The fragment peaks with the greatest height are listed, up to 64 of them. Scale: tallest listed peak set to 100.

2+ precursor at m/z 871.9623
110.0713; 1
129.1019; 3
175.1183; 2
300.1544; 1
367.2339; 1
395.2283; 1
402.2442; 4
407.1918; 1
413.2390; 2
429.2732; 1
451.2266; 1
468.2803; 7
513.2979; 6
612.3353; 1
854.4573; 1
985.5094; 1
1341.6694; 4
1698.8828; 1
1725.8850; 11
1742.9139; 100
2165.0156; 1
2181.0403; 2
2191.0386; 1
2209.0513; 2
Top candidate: RNLGSINTELQDVQR, probability 0.60
Measured neutral mass: 1741.910 Da
Labelled peaks:
175.12 → y1
402.24 → y3
985.51 → b9
1341.67 → b12
1742.91 → precursor

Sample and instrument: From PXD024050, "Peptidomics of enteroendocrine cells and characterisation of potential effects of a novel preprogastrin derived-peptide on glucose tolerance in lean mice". The biological material was derived from Mus musculus. No protease was used to prepare these peptides. These spectra were measured on Q Exactive.